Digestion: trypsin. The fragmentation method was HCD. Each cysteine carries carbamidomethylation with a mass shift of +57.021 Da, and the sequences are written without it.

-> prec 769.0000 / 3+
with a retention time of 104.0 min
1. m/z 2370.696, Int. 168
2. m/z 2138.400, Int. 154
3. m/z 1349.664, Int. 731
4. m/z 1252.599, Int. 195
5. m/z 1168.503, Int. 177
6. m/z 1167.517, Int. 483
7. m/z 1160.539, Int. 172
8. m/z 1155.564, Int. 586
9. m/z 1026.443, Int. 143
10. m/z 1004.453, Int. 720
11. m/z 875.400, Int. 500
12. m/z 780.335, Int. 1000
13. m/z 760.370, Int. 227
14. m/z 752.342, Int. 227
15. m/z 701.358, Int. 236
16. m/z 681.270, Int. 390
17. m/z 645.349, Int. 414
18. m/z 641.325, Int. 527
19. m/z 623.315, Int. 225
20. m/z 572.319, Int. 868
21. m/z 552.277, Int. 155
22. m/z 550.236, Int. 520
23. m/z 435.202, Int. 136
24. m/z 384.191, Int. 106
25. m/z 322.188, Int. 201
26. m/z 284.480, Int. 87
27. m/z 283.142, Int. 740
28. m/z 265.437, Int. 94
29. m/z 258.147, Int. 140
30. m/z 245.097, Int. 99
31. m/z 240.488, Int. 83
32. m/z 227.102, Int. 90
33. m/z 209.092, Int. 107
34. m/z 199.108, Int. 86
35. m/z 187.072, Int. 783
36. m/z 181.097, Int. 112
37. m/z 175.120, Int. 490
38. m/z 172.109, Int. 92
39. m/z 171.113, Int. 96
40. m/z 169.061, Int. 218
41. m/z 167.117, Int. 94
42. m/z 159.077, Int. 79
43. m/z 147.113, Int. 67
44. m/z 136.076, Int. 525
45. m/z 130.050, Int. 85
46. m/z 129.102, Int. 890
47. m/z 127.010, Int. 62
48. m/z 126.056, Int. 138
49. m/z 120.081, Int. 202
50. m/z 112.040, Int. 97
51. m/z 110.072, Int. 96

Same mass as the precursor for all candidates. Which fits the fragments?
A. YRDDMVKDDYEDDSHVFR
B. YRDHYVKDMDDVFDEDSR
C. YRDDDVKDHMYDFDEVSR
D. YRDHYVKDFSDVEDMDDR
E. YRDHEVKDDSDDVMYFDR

Chosen: A (YRDDMVKDDYEDDSHVFR). b and y ions that find a matching peak: 11 for A, 2 for B, 3 for C, 2 for D and 2 for E.

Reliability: 99%
Assigned peaks: 175.120 y1, 322.188 y2, 645.349 y5, 760.370 y6, 875.400 y7, 1004.453 y8, 1167.517 y9, 435.202 b3, 550.236 b4, 681.270 b5, 780.335 b6, 752.342 a6, 110.072 imm. H, 120.081 imm. F, 136.076 imm. Y